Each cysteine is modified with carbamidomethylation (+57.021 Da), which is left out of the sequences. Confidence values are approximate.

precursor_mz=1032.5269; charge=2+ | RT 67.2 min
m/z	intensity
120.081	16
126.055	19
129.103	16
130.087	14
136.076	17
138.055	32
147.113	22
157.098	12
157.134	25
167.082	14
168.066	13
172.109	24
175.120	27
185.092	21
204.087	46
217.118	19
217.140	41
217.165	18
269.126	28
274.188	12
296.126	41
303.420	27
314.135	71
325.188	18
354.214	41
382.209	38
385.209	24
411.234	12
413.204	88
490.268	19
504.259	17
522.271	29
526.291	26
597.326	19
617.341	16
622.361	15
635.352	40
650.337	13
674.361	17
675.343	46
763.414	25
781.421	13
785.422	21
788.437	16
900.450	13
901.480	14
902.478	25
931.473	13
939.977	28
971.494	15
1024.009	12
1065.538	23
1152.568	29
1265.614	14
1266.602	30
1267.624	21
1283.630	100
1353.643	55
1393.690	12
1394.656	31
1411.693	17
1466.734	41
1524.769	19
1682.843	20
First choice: GGPGLGTIQPSQADYFQTVK (99%)
Modifications: none
Formula: C92H142N24O30
Monoisotopic mass: 2063.0324 Da
Precursor mass error: +3.3 ppm
Matched intensity: 38%
Bonds covered: 10 of 19
Precursor neutral mass: 2063.039 Da
Matched peaks: 120.08 -> F immonium, 129.10 -> y1-H2O, 130.09 -> y1-NH3, 136.08 -> Y immonium, 147.11 -> y1, 269.13 -> b4, 325.19 -> int. GPGL, 354.21 -> a5, 382.21 -> b5, 522.27 -> b7-H2O, 622.36 -> y5, 635.35 -> b8-H2O, 763.41 -> b9-H2O, 781.42 -> b9, 785.42 -> y6, 900.45 -> y7, 971.49 -> y8, 1024.01 -> parent-NH3++, 1265.61 -> y11-H2O, 1266.60 -> y11-NH3, 1283.63 -> y11, 1393.69 -> y12-H2O, 1394.66 -> y12-NH3, 1411.69 -> y12, 1524.77 -> y13, 1682.84 -> y15

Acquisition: Proteolytic enzyme: trypsin. These are HCD spectra.